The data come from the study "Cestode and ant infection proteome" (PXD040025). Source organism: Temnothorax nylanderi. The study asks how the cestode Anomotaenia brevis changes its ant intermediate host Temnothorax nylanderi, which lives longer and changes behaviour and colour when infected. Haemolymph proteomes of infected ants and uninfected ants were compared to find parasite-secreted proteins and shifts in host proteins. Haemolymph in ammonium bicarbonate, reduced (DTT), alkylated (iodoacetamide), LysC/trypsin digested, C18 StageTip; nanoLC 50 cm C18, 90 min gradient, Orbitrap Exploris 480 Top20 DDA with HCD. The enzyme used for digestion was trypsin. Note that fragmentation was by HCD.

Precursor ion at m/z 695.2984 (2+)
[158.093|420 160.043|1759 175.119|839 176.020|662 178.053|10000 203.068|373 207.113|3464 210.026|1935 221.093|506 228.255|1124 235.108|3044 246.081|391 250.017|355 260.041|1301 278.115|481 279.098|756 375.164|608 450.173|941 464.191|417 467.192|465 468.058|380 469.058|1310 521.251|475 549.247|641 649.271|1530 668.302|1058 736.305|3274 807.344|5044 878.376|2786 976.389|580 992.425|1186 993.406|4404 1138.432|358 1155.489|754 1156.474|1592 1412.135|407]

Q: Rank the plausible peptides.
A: YAYNAASGQC(cam)ER 0.99

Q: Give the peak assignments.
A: y1-NH3 at 158.09 | y1 at 175.12 | a2 at 207.11 | b2 at 235.11 | int. YN at 278.12 | y3 at 464.19 | y5 at 649.27 | y6 at 736.31 | y7 at 807.34 | y8 at 878.38 | y9 at 992.43 | y10 at 1155.49